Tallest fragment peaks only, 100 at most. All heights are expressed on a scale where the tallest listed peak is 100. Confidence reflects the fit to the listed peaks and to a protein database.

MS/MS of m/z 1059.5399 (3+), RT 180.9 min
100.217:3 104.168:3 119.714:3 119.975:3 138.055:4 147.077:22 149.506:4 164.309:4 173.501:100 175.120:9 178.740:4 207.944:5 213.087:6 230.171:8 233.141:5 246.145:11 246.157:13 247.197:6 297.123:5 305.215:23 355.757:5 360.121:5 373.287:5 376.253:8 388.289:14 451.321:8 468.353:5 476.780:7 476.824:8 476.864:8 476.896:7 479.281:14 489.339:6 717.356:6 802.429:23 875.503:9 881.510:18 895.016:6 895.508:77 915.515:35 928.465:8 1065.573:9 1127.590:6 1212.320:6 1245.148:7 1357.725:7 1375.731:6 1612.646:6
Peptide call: [+304.2071]-SSPPELPDVMK[+304.2071]PQDSGGSANEQAVQ (good, 90%)
Modified residues: a TMTpro tag on the N-terminus and a TMTpro tag on K11
Source protein: Elongin-B (Elob, P62869)
Location: 94-118
Taxon: Mus musculus
Measured neutral mass: 3175.598 Da
Cleavage: one end was not made by the enzyme
Order not shown by the fragments: S1-S2, P3-E5, P7-D8, V9-K11, P12-D14, S15-A19, N20-A23
Ions assigned: 147.077 = y1, 246.145 = y2, 305.215 = tag ion, 479.281 = b2, 802.429 = b5, 875.503 = PDVMK[+304.2071] internal, 895.508 = b11^2, 915.515 = b6, 1065.573 = b14^2, 1127.590 = b8, 1245.148 = b19^2

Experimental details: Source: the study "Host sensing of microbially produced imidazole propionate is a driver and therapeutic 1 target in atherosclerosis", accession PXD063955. Sample: Mus musculus. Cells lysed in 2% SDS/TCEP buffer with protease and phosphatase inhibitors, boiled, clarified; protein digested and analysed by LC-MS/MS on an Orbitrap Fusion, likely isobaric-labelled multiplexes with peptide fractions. Enzyme used for proteolysis: trypsin. MS/MS on Orbitrap Fusion, fragmentation by HCD.